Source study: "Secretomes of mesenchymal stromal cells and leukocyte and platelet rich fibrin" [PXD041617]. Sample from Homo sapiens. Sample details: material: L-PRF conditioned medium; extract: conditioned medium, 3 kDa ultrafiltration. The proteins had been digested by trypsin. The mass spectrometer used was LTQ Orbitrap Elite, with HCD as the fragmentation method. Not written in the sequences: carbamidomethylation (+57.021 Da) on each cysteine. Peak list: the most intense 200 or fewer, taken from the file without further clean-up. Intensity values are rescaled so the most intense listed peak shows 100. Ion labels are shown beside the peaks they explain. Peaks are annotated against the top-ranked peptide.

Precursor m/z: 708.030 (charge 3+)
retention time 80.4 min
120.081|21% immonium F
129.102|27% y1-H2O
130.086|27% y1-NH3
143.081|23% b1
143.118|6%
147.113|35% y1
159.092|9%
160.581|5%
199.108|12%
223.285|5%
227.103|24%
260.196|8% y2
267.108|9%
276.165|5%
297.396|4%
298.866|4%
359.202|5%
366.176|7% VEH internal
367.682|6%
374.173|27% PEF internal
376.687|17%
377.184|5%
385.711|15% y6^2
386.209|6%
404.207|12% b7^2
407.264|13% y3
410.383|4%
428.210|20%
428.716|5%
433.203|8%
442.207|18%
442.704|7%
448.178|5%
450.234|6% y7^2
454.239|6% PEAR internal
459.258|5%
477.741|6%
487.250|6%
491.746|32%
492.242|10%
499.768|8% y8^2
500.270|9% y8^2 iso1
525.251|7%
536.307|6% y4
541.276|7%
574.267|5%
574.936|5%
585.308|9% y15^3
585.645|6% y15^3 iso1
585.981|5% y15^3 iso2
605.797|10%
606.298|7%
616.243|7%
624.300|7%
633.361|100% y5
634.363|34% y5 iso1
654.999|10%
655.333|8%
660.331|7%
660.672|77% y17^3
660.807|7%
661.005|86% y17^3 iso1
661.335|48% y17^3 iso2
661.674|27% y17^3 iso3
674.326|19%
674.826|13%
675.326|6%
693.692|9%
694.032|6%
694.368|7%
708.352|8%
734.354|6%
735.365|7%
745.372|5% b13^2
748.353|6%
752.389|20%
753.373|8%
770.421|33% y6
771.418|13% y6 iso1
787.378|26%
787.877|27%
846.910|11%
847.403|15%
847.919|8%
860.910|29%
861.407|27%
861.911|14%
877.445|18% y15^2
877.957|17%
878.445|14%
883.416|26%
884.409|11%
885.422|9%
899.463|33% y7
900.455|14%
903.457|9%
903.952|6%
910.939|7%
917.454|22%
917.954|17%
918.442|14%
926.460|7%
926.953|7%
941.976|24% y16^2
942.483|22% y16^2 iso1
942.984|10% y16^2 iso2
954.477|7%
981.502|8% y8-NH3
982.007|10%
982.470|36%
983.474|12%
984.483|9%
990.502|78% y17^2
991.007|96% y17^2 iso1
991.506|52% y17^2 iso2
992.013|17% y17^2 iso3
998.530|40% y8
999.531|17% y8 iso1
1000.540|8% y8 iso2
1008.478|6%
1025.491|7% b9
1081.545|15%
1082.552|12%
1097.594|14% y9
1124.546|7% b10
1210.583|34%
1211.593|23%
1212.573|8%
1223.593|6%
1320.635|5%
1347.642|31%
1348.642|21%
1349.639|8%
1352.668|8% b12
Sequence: [Carbamyl]-VPEARPNSMVVEHPEFLK [85%]; else another sequence or form [15%]
Modified residues: carbamylation on the N-terminus; Chemical formula: C94H148N26O28S; Monoisotopic mass: 2121.0677 Da; Intensity explained: 53%; Bonds covered: 13 of 17; Measured neutral mass: 2121.068 Da; Residues the ladder does not order: A4-N7, S8-M9